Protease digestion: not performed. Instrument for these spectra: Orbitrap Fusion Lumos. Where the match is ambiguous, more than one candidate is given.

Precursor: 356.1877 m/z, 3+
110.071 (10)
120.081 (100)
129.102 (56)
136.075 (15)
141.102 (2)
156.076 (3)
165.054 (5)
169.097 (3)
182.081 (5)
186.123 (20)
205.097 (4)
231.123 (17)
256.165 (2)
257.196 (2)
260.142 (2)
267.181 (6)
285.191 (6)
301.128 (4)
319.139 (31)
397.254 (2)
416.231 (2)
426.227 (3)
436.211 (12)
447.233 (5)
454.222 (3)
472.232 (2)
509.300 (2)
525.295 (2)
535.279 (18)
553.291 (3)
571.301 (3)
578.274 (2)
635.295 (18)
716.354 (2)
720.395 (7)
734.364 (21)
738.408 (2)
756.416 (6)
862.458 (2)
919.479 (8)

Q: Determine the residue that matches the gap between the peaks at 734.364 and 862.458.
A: Spacing 128.094 -> lysine (K), residue mass 128.095.

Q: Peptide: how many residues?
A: The peptide has 9 residues.

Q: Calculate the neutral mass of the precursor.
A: The m/z less the proton mass (1.00728), all multiplied by 3, is 1065.541 Da.

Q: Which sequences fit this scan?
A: FGKVGMKHY
Probability correct: 0.99
Competing matches: none close

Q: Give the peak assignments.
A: imm(H) at 110.07; imm(F) at 120.08; imm(Y) at 136.08; y1 at 182.08; internal GK at 186.12; b2 at 205.10; internal MK at 260.14; internal GKV at 285.19; y2-18 at 301.13; y2 at 319.14; internal KVGM at 416.23; y3 at 447.23; internal GMKH at 454.22; y4 at 578.27; y5 at 635.30; y6 at 734.36; y7 at 862.46; y8 at 919.48

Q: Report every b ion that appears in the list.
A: b2.

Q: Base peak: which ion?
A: At m/z 120.081 the ion is imm(F), which denotes the immonium ion of phenylalanine.